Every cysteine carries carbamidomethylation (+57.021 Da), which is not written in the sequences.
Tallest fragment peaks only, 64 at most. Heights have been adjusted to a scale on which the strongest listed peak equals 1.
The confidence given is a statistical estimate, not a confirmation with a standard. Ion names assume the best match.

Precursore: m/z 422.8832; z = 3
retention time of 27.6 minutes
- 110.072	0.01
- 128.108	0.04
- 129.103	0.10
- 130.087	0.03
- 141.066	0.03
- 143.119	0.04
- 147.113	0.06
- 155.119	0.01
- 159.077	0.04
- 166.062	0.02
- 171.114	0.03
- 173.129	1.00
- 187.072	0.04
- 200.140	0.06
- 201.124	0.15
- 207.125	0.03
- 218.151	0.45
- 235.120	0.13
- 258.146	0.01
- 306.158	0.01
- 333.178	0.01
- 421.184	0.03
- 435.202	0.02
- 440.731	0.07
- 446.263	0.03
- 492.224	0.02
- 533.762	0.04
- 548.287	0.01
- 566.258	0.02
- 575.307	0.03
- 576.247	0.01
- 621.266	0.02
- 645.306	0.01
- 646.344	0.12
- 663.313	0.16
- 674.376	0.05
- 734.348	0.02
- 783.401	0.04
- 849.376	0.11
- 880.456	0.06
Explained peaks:
a2: 173.129
y2: 218.151
int PHAELD: 663.313
b2: 201.124
int PH: 235.120
y6: 646.344
y1-H2O: 129.103
y8++: 440.731
y8: 880.456
y1: 147.113
y2-H2O: 200.140
y7: 783.401
int GE: 187.072
int LG-CO: 143.119
y10++: 533.762
int GE-CO: 159.077
y4: 446.263
y1-NH3: 130.087
y5: 575.307
int PH-CO: 207.125
int LG: 171.114
int GEPH: 421.184
int EPHA: 435.202
y3: 333.178
b3: 258.146
immonium H: 110.072
int PHA: 306.158
int PHAEL: 548.287
Match: SLGEPHAELDAK (very high, 99%)
Elemental formula: C54H87N15O20
Calculated monoisotopic mass: 1265.6252 Da
Protein: PIH1 domain-containing protein 1 (PIH1D1, Q9NWS0)
Location: 102-113
Organism: Homo sapiens
Measured neutral mass: 1265.628 Da
Residues whose order the peaks leave open: S1-L2

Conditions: Source organism: Homo sapiens. Method used for fragmentation: HCD.